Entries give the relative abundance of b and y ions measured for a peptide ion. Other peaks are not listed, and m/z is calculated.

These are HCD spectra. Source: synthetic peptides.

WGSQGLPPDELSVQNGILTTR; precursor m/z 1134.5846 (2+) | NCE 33
175.119 20 y1
244.108 40 b2
276.167 20 y2
331.140 20 b3
377.214 40 y3
459.199 20 b4
490.298 50 y4
516.220 40 b5
629.304 140 b6
660.404 60 y6
771.910 20 y14 2+
774.447 60 y7
820.436 999 y15 2+
902.505 110 y8
938.437 10 b9
1001.574 50 y9
1088.606 140 y10
1201.690 60 y11
1330.733 110 y12
1445.759 50 y13
1542.812 70 y14
1639.865 410 y15

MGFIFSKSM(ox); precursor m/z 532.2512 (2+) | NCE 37
166.053 170 y1
189.069 669 b2
253.085 380 y2
308.144 110 y5 2+
336.138 819 b3
381.180 490 y3
449.222 20 b4
468.212 709 y4
615.281 999 y5
728.365 210 y6
875.433 30 y7
932.455 60 y8

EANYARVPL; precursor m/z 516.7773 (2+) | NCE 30
201.087 140 b2
229.155 999 y2
315.130 90 b3
328.223 40 y3
359.716 40 y6 2+
416.737 20 y7 2+
484.324 230 y4
555.361 819 y5
705.331 110 b6
718.425 410 y6
804.400 180 b7
832.468 410 y7
903.505 30 y8

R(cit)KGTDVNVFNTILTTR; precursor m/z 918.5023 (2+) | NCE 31
175.119 50 y1
276.167 40 y2
286.187 50 b2
377.214 120 y3
444.257 10 b4
490.298 140 y4
559.283 30 b5
603.382 50 y5
704.430 70 y6
818.473 160 y7
831.446 80 b15 2+
839.960 999 y15 2+
965.541 440 y8
1064.610 180 y9
1178.653 400 y10
1277.721 240 y11
1392.748 130 y12
1493.796 80 y13
1550.817 350 y14

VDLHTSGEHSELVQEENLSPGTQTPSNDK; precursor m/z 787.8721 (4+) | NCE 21
522.751 999 y10 2+
560.267 143 y5
566.267 238 y11 2+
597.611 48 b16 3+
635.626 190 b17 3+
661.315 48 y6
673.320 428 b18 3+
702.331 380 b19 3+
702.841 143 b13 2+
766.871 143 b14 2+
831.392 143 b15 2+
895.913 190 b16 2+
952.935 571 b17 2+
1009.477 190 b18 2+
1044.496 951 y10
1052.993 380 b19 2+
1131.528 143 y11

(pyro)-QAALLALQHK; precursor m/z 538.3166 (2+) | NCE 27
147.113 110 y1
254.114 20 b3
284.172 180 y2
298.679 10 y5 2+
355.221 150 y6 2+
367.198 739 b4
411.763 160 y7 2+
447.282 110 y8 2+
480.282 360 b5
482.801 10 y9 2+
525.314 380 y4
551.319 250 b6
596.352 999 y5
664.403 30 b7
709.436 629 y6
822.520 30 y7
929.520 40 b9

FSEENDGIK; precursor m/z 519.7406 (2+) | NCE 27
147.113 70 y1
235.108 350 b2
317.218 130 y3
364.150 10 b3
402.690 30 y7 2+
432.245 30 y4
446.206 70 y8 2+
546.288 130 y5
675.331 320 y6
722.263 10 b6
804.373 949 y7
891.405 999 y8

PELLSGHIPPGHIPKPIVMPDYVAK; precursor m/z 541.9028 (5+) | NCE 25
147.113 20 y1
218.150 30 y2
227.103 60 b2
317.218 20 y3
340.187 30 b3
346.684 380 y6 2+
367.695 270 b7 2+
412.205 80 y7 2+
412.556 280 b12 3+
424.237 240 b8 2+
450.251 190 b13 3+
453.271 10 b4
472.764 60 b9 2+
480.282 90 y4
525.300 10 b15 3+
536.637 10 y14 3+
549.801 50 b11 2+
566.807 50 y10 2+
595.309 60 y5
595.345 40 b17 3+
597.324 20 b6
618.330 230 b12 2+
620.346 110 y17 3+
628.368 220 b18 3+
658.041 10 y18 3+
672.048 60 b19 3+
674.872 40 b13 2+
679.381 140 y12 2+
692.361 999 y6
734.383 130 b7
735.923 30 y13 2+
742.742 20 b21 3+
823.402 140 y7
847.467 120 b8
922.470 50 y8
942.049 10 b18 2+
1098.594 10 b11
1132.607 50 y10

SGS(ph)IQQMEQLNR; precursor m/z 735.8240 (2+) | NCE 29
175.119 170 y1
289.162 280 y2
312.059 90 b3
402.246 210 y3
523.756 90 y8 2+
530.305 340 y4
553.202 60 b5
580.298 70 y9 2+
659.347 739 y5
790.388 849 y6
918.446 999 y7
1046.505 909 y8
1159.589 150 y9

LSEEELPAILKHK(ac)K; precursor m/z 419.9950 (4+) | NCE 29
147.113 80 y1
159.113 20 y2 2+
201.123 50 b2
227.642 40 y3 2+
317.218 120 y2
326.215 380 y8 3+
330.166 40 b3
348.232 40 y5 2+
404.774 130 y6 2+
440.292 240 y7 2+
454.277 230 y3
459.209 110 b4
488.819 999 y8 2+
545.361 60 y9 2+
582.372 150 y4
588.251 180 b5
674.403 20 y11 2+
695.456 190 y5
808.540 130 y6
879.577 90 y7
976.630 20 y8

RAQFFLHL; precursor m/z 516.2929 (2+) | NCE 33
132.102 120 y1
269.161 400 y2
325.674 20 b5 2+
356.204 30 b3
382.245 40 y3
450.746 120 b7 2+
503.272 140 b4
650.341 360 b5
763.425 999 b6
900.484 30 b7

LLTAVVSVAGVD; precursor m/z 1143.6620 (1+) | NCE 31
227.175 140 b2
328.223 230 b3
399.260 569 b4
498.329 999 b5
597.397 400 b6
684.429 300 b7
783.497 80 b8
911.556 70 b10